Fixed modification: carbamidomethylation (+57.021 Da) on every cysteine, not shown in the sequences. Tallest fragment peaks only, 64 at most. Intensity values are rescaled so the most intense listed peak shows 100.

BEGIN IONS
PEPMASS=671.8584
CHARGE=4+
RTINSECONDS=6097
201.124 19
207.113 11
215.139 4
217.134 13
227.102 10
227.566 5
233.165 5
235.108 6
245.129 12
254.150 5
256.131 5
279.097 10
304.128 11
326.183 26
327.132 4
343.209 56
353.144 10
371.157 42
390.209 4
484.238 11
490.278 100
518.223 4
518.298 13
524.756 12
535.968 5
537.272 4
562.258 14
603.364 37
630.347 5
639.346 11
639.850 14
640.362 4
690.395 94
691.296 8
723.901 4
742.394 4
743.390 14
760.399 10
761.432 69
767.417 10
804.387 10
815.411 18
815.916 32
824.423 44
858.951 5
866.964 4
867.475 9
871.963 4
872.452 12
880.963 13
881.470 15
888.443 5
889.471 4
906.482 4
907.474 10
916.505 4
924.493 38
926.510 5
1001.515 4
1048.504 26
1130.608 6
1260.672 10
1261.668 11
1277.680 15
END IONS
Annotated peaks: 343.209 y3; 490.278 y4; 603.364 y5; 690.395 y6; 761.432 y7; 924.493 y8; 760.399 b6; 1130.608 b9; 1277.680 b10; 639.346 b10++; 824.423 b14++; 880.963 b15++; 326.183 y3-NH3; 906.482 y8-H2O; 907.474 y8-NH3; 742.394 b6-H2O; 1260.672 b10-NH3; 630.347 b10-H2O++; 815.411 b14-H2O++; 815.916 b14-NH3++; 871.963 b15-H2O++; 872.452 b15-NH3++; 201.124 SL internal; 207.113 YA-CO internal; 217.134 FP-CO internal; 235.108 YA internal; 245.129 FP internal; 256.131 PAS internal; 371.157 PASD internal; 484.238 PASDI internal; 518.298 KEFI internal; 639.850 b10++ isotope; 881.470 b15++ isotope; 1261.668 b10-NH3 isotope
Suggested sequence: QNKEFIKELFPASDIYASLFPAR
Estimated confidence: good, 90%
Next best: none in contention
Mods: none | Formula: C126H190N30O35 | Theoretical neutral mass: 2683.4010 Da | Mass error: +1.3 ppm | Share of listed intensity explained: 78% | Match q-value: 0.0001 | From protein: Arginine N-succinyltransferase (MXAN_6454, Q1CYE6) | Location: 199-221 | Measured neutral mass: 2683.404 Da | Order taken from the database: Q1-I6, K7-L9, P11-D14, P21-R23

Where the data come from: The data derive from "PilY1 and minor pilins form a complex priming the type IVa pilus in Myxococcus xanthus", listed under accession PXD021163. This sample is of Myxococcus xanthus DK 1622 origin. The proteins underwent trypsin digestion. Mass spectrometer used: Q Exactive.